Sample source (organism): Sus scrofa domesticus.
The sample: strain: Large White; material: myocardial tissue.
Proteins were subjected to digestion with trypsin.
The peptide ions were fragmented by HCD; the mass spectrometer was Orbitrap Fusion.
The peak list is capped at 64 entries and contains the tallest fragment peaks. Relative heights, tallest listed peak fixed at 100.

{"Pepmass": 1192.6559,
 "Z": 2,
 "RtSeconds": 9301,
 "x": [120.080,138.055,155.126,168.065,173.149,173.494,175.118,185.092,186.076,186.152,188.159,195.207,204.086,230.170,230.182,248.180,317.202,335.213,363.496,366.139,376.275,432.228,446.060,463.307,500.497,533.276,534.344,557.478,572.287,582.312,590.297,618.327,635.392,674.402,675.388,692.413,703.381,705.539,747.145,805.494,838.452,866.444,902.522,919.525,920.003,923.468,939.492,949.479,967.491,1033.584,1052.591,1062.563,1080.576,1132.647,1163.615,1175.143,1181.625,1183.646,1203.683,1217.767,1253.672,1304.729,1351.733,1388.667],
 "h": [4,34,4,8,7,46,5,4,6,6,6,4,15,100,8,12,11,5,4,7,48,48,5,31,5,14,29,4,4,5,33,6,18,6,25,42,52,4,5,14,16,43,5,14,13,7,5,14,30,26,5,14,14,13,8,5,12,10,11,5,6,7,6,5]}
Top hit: [TMT6plex]-SDTGLYTITAVNNLGTASK[TMT6plex] (confidence 99%)
PTMs: a TMT 6/10/11-plex tag on the N-terminus and a TMT 6/10/11-plex tag on K19; Formula: C98[13C]8H176N24[15N]2O35; Explained intensity: 72%; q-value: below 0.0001; Measured neutral mass: 2383.297 Da
Ions assigned: 230.17 (intact tag), 317.20 (b1), 376.28 (y1), 432.23 (b2), 463.31 (y2), 533.28 (b3), 534.34 (y3), 572.29 (b4-H2O), 590.30 (b4), 635.39 (y4), 674.40 (y5-H2O), 675.39 (y5-NH3), 692.41 (y5), 703.38 (b5), 805.49 (y6), 838.45 (a6), 866.44 (b6), 939.49 (a7), 949.48 (b7-H2O), 967.49 (b7), 1033.58 (y8), 1062.56 (b8-H2O), 1080.58 (b8), 1132.65 (y9), 1163.62 (b9-H2O), 1181.63 (b9), 1183.65 (parent-H2O(2+)), 1203.68 (y10), 1304.73 (y11), 1351.73 (b11)